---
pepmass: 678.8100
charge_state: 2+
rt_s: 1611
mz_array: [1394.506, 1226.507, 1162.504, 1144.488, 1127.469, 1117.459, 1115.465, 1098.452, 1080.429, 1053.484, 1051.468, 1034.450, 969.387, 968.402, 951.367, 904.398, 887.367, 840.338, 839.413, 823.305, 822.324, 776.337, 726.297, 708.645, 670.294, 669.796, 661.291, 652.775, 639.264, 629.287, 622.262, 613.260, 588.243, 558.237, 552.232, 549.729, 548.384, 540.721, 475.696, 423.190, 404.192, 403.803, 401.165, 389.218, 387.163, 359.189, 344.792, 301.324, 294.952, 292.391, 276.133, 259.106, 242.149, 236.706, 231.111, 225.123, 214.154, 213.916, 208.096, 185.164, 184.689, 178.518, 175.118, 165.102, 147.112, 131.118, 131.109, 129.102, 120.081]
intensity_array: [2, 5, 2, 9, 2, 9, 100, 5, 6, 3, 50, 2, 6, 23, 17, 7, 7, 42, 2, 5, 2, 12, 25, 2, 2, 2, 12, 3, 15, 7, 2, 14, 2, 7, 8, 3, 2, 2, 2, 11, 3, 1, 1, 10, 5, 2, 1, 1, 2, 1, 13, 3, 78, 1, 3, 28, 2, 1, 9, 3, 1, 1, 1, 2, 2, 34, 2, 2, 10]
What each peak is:
120.081  imm. F
129.102  y1-18
147.112  y1
214.154  a2
225.123  b2-17
242.149  b2
276.133  internal QF
359.189  y3-64
389.218  b3
404.192  internal QFQ
423.190  y3
475.696  y8-18^2
549.729  y9-17^2
552.232  y4
558.237  y9^2
613.260  y10-18^2
622.262  y10^2
639.264  y5
669.796  precursor-18^2
670.294  precursor-17^2
726.297  y6
776.337  y7-64
822.324  y7-18
823.305  y7-17
840.338  y7
904.398  y8-64
951.367  y8-17
968.402  y8
1051.468  y9-64
1115.465  y9
1226.507  y10-17
Sequence: LQFQNSSEM[+15.9949]EK
Posterior probability: 0.99
Molecular formula: C56H89N15O22S
Calculated mass: 1355.6027 Da
Share of listed intensity explained: 76%
Backbone bonds with an ion: 9 of 10
Precursor neutral mass: 1355.605 Da

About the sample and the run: The sample analysed here came from Homo sapiens. Dissociation method: HCD.